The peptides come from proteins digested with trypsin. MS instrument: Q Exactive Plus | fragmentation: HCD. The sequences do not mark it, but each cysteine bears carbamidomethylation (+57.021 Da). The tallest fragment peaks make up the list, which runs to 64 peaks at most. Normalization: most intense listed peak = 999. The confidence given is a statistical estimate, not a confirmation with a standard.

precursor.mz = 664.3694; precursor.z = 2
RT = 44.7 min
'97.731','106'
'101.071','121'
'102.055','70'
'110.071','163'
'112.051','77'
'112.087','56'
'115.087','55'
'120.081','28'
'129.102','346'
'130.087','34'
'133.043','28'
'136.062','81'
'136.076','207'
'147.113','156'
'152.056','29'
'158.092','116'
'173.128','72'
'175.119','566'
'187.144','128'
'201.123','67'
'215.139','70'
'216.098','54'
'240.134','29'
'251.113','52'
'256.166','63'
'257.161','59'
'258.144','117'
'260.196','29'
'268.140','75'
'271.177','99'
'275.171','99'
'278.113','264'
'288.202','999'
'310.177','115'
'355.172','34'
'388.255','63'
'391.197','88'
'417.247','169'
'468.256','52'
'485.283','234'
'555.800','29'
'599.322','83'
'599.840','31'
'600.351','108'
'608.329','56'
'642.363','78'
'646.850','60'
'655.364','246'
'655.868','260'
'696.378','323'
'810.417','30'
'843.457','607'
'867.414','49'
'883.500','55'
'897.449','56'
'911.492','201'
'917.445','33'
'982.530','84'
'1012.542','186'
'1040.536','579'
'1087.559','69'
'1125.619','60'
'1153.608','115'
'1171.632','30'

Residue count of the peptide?
It has 11 residues.

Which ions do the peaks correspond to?
101.071: imm(Q) | 102.055: imm(E) | 112.087: imm(R-NH3) | 158.092: y1-NH3 | 173.128: a2 | 175.119: y1 | 201.123: b2 | 216.098: SQ internal | 271.177: y2-NH3 | 288.202: y2 | 417.247: y3 | 468.256: b4-NH3 | 485.283: b4 | 555.800: y9-NH3(2+) | 655.364: p-H2O(2+) | 655.868: p-H2O(2+) isotope | 843.457: y7 | 883.500: a8 | 911.492: b8 | 982.530: y8-NH3 | 1012.542: a9 | 1040.536: b9

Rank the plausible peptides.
{"LSQRPTVEELR": "99%"}